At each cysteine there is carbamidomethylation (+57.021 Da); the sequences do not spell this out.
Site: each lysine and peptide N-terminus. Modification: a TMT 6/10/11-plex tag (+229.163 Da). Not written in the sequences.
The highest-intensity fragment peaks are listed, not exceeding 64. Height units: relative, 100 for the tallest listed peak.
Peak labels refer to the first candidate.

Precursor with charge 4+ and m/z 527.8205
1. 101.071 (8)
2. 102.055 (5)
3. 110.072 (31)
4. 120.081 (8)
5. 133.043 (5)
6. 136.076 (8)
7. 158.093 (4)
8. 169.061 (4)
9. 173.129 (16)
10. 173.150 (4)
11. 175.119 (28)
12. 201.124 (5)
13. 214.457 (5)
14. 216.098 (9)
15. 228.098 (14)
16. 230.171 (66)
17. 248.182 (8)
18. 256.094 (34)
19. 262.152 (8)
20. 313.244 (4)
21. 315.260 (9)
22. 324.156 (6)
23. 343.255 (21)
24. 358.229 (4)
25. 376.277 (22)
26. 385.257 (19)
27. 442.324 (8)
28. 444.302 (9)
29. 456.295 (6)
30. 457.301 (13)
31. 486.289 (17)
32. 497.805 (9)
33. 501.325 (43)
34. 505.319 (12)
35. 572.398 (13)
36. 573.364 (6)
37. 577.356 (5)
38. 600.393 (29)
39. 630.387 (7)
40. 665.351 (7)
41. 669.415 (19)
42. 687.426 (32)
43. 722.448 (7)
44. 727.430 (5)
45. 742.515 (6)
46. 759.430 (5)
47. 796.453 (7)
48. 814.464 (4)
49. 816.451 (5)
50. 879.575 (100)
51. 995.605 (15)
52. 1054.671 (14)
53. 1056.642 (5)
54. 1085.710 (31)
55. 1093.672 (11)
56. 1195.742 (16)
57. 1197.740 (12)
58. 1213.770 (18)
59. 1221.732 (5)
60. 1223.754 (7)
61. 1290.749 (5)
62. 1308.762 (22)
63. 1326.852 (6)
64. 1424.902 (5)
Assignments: 175.119 [y1 +R] | 385.257 [y3 +PL] | 742.515 [y4 +K] | 879.575 [y5 +H] | 497.805 [y6(2+) +N(deam)] | 1093.672 [y7 +V] | 1221.732 [y8 +Q] | 1308.762 [y9 +S] | 343.255 [b1 +L] | 444.302 [b2 +T] | 501.325 [b3 +G] | 600.393 [b4 +V] | 687.426 [b5 +S] | 158.093 [y1-NH3] | 1290.749 [y9-H2O] | 669.415 [b5-H2O] | 315.260 [a1] | 572.398 [a4] | 173.129 [int(SI-CO)] | 201.124 [int(SI)] | 216.098 [int(SQ)] | 101.071 [Q immonium] | 110.072 [H immonium] | 230.171 [tag ion]
Best hit: LTGVSISQVN(deam)HKPLR
Est. probability: 0.99
Monoisotopic mass: 2107.2519 Da
Error: +0.5 ppm
Share of listed intensity explained: 58%
Source protein: Flotillin-1 (FLOT1, O75955)
Organism: Homo sapiens
Measured neutral mass: 2107.253 Da
Order not shown by the fragments: P13-L14

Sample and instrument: Origin (species): Homo sapiens. Recorded for this sample: strain: iPSC line with NKX2-1 GFP and SFTPC tdTomato reporters; material: iPSC-derived alveolar epithelial type 2 cells; genotype: doxycycline-inducible KRAS G12D in AAVS1; extract: whole proteome; tmt mix: doxycycline vs vehicle. Protein cleavage by trypsin. The instrument was Q Exactive HF-X. Note that fragments of known charge are reported as if singly charged.